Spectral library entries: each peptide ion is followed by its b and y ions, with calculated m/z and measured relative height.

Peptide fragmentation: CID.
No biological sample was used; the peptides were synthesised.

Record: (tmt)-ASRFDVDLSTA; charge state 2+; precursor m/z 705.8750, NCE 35
301.207 10 (b1)
403.722 290 (b5^2)
453.256 30 (b6^2)
510.769 999 (b7^2)
544.340 10 (b3)
567.311 100 (b8^2)
610.827 200 (b9^2)
661.351 190 (b10^2)
691.409 10 (b4)
806.436 50 (b5)
905.504 20 (b6)
1020.531 40 (b7)
1110.543 20 (y10)
1133.615 40 (b8)
1220.647 20 (b9)

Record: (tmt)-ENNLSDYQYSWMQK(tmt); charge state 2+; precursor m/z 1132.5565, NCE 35
359.213 50 (b1)
376.276 160 (y1)
473.256 70 (b2)
504.334 140 (y2)
587.299 170 (b3)
635.375 220 (y3)
700.383 170 (b4)
787.415 90 (b5)
821.454 190 (y4)
902.442 999 (b6)
908.486 340 (y5)
953.454 10 (y13^2)
1065.505 140 (b7)
1071.549 270 (y6)
1193.564 220 (b8)
1199.608 110 (y7)
1356.627 180 (b9)
1362.671 779 (y8)
1443.659 100 (b10)
1477.698 130 (y9)
1564.730 240 (y10)
1629.738 50 (b11)
1677.814 50 (y11)
1760.779 70 (b12)
1791.857 40 (y12)
1888.837 110 (b13)
1905.900 50 (y13)

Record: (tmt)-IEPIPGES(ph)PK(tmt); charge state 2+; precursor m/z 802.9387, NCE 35
343.254 70 (b1)
376.276 230 (y1)
413.699 20 (y5^2)
462.225 20 (y6^2)
472.297 290 (b2)
473.328 999 (y2)
567.294 10 (y8^2)
569.350 20 (b3)
631.815 20 (y9^2)
640.327 30 (y3)
682.434 390 (b4)
769.369 40 (y4)
779.486 30 (b5)
826.391 50 (y5)
836.508 10 (b6)
923.444 200 (y6)
965.551 120 (b7)
1036.528 70 (y7)
1132.549 80 (b8)
1133.581 180 (y8)
1229.602 110 (b9)
1262.623 30 (y9)

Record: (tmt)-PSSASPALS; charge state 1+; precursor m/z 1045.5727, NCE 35
414.255 60 (b2)
501.287 130 (b3)
572.324 280 (b4)
659.356 649 (b5)
756.409 30 (b6)
827.446 390 (b7)
940.530 999 (b8)

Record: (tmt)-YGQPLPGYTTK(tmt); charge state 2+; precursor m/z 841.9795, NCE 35
376.276 100 (y1)
393.234 140 (b1)
448.258 30 (y6^2)
450.255 160 (b2)
477.323 90 (y2)
578.371 919 (y3)
675.366 80 (b4)
741.434 70 (y4)
788.450 759 (b5)
798.456 60 (y5)
885.503 10 (b6)
895.509 989 (y6)
942.525 30 (b7)
1008.593 70 (y7)
1105.646 999 (y8)
1206.636 50 (b9)
1233.704 10 (y9)
1290.725 190 (y10)
1307.683 60 (b10)

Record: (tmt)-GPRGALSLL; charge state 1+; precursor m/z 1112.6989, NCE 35
384.244 22 (b2)
516.339 11 (y5)
540.346 415 (b3)
573.361 11 (y6)
597.367 67 (b4)
668.404 112 (b5)
729.462 56 (y7)
781.488 202 (b6)
826.515 471 (y8)
868.520 348 (b7)
981.604 999 (b8)

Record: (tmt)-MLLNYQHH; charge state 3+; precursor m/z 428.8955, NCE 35
156.077 130 (y1)
211.101 20 (y3^2)
293.136 360 (y2)
349.654 400 (y5^2)
361.211 160 (b1)
406.196 120 (y6^2)
421.194 260 (y3)
462.738 20 (y7^2)
474.295 999 (b2)
565.305 250 (b7^2)
584.258 420 (y4)
587.379 519 (b3)
698.300 340 (y5)
701.422 509 (b4)
864.485 20 (b5)
992.544 20 (b6)

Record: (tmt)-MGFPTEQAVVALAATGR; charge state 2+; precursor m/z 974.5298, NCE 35
333.188 70 (y3)
361.211 100 (b1)
404.225 30 (y4)
418.232 240 (b2)
475.262 60 (y5)
565.301 509 (b3)
588.346 40 (y6)
593.333 40 (y12^2)
659.383 110 (y7)
662.353 10 (b4)
692.383 10 (y14^2)
758.452 150 (y8)
763.401 40 (b5)
857.520 80 (y9)
892.444 150 (b6)
928.557 100 (y10)
1020.502 90 (b7)
1056.616 180 (y11)
1091.539 100 (b8)
1185.659 90 (y12)
1190.608 110 (b9)
1286.706 50 (y13)
1289.676 140 (b10)
1360.713 90 (b11)
1383.759 999 (y14)
1473.797 70 (b12)
1530.828 70 (y15)
1544.834 40 (b13)
1587.849 190 (y16)
1615.872 20 (b14)
1773.941 20 (b16)

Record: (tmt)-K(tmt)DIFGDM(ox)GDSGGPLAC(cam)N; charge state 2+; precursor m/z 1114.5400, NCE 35
574.265 121 (y5)
587.428 91 (b1)
631.287 61 (y6)
688.308 30 (y7)
702.455 515 (b2)
727.374 242 (b9^2)
775.340 212 (y8)
799.400 30 (b11^2)
815.539 151 (b3)
827.911 212 (b12^2)
876.437 91 (b13^2)
932.979 878 (b14^2)
962.608 303 (b4)
968.498 848 (b15^2)
1019.629 91 (b5)
1048.513 454 (b16^2)
1094.424 91 (y11)
1134.656 999 (b6)
1266.473 30 (y13)
1281.691 61 (b7)
1338.713 30 (b8)
1453.740 636 (b9)
1526.625 61 (y15)
1540.772 61 (b10)
1597.793 61 (b11)
1654.815 121 (b12)

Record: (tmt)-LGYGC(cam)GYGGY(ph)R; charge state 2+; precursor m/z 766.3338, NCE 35
343.254 509 (b1)
348.131 10 (y5^2)
376.642 410 (y6^2)
400.276 400 (b2)
418.149 60 (y2)
456.657 40 (y7^2)
475.170 80 (y3)
485.168 20 (y8^2)
532.192 500 (y4)
563.339 589 (b3)
566.700 40 (y9^2)
595.210 130 (y10^2)
620.361 500 (b4)
695.255 360 (y5)
752.276 639 (y6)
780.391 350 (b5)
837.413 380 (b6)
912.307 140 (y7)
969.328 679 (y8)
1000.476 839 (b7)
1057.497 370 (b8)
1114.519 270 (b9)
1132.392 380 (y9)
1189.413 999 (y10)
1357.549 410 (b10)

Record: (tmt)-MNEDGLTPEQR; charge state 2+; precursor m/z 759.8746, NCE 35
303.178 230 (y2)
361.211 60 (b1)
475.254 50 (b2)
529.273 160 (y4)
604.296 100 (b3)
630.321 60 (y5)
719.323 999 (b4)
743.405 20 (y6)
776.345 40 (b5)
800.426 959 (y7)
889.429 140 (b6)
915.453 110 (y8)
990.476 290 (b7)
1044.496 30 (y9)
1158.539 100 (y10)
1216.572 280 (b9)
1344.630 60 (b10)

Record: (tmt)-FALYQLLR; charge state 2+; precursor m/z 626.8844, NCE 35
175.119 10 (y1)
288.203 40 (y2)
377.239 250 (b1)
401.287 40 (y3)
448.276 270 (b2)
529.346 110 (y4)
561.360 899 (b3)
692.409 699 (y5)
724.423 360 (b4)
805.493 320 (y6)
852.482 999 (b5)
876.530 679 (y7)
965.566 699 (b6)
1078.650 350 (b7)

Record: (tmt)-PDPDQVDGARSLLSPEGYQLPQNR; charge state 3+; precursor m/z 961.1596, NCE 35
442.250 360 (b2)
514.273 30 (y4)
627.357 20 (y5)
640.825 10 (b10^2)
654.330 110 (b4)
755.416 10 (y6)
782.388 20 (b5)
797.425 30 (b13^2)
801.418 10 (y14^2)
840.941 40 (b14^2)
879.468 10 (y15^2)
881.457 20 (b6)
889.468 10 (b15^2)
918.479 40 (y7)
943.498 360 (y17^2)
975.501 80 (y8)
996.484 270 (b7)
1001.011 20 (y18^2)
1050.545 10 (y19^2)
1114.575 270 (y20^2)
1124.542 10 (b9)
1128.061 40 (b19^2)
1184.603 80 (b20^2)
1201.596 50 (y10)
1220.614 999 (y22^2)
1288.628 30 (y11)
1354.180 50 (b23^2)
1401.712 20 (y12)
1514.796 10 (y13)
1601.828 20 (y14)